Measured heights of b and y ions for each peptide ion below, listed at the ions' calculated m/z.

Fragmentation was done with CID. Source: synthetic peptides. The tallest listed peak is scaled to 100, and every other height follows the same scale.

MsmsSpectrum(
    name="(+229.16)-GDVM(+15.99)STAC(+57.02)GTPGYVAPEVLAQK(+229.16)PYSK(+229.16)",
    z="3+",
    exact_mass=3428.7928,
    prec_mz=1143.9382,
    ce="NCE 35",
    x=[376.276, 402.219, 463.308, 501.287, 540.845, 604.874, 640.392, 648.322, 696.934, 723.424, 735.354, 746.469, 836.402, 859.516, 895.035, 907.439, 944.569, 1054.611, 1067.470, 1080.682, 1103.138, 1124.491, 1182.172, 1208.740, 1225.539, 1262.188, 1279.777, 1297.706, 1322.592, 1348.230, 1354.195, 1379.613, 1391.746, 1392.861, 1465.264, 1484.253, 1491.930, 1514.798, 1527.770, 1542.677, 1641.745, 1712.782, 1718.025, 1789.062, 1888.131],
    rel_int=[4, 12, 4, 12, 8, 12, 20, 8, 8, 84, 4, 12, 12, 80, 28, 12, 8, 4, 16, 28, 100, 8, 16, 24, 40, 16, 28, 16, 24, 12, 64, 4, 8, 20, 8, 4, 4, 12, 8, 8, 16, 20, 36, 12, 4],
    annotation=["y(1)", "b(2)", "y(2)", "b(3)", "y(5)++", "y(6)++", "y(7)++", "b(4)", "y(8)++", "y(4)", "b(5)", "y(9)++", "b(6)", "y(11)++", "y(12)++", "b(7)", "y(13)++", "y(15)++", "b(8)", "y(5)", "y(16)++", "b(9)", "y(18)++", "y(6)", "b(10)", "y(19)++", "y(7)", "y(20)++", "b(11)", "y(21)++", "b(22)++", "b(12)", "y(22)++", "y(8)", "y(23)++", "b(24)++", "y(9)", "y(24)++", "b(25)++", "b(13)", "b(14)", "b(15)", "y(11)", "y(12)", "y(13)"]
)

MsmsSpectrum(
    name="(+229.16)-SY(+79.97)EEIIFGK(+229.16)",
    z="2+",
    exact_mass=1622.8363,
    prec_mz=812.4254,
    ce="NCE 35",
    x=[317.202, 376.276, 433.297, 560.232, 580.366, 654.328, 689.274, 693.450, 806.534, 818.317, 931.401, 935.576, 1044.485, 1064.619, 1191.554, 1248.575, 1307.649],
    rel_int=[5, 75, 46, 6, 100, 1, 27, 63, 11, 28, 64, 23, 70, 10, 32, 47, 6],
    annotation=["b(1)", "y(1)", "y(2)", "b(2)", "y(3)", "y(8)++", "b(3)", "y(4)", "y(5)", "b(4)", "b(5)", "y(6)", "b(6)", "y(7)", "b(7)", "b(8)", "y(8)"]
)

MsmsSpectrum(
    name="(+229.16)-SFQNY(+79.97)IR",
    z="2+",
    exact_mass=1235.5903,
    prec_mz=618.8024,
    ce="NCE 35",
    x=[175.119, 288.203, 317.202, 460.705, 464.271, 531.233, 592.329, 645.276, 706.372, 920.403, 949.402, 1062.486],
    rel_int=[12, 9, 33, 3, 40, 15, 54, 33, 52, 61, 68, 100],
    annotation=["y(1)", "y(2)", "b(1)", "y(6)++", "b(2)", "y(3)", "b(3)", "y(4)", "b(4)", "y(6)", "b(5)", "b(6)"]
)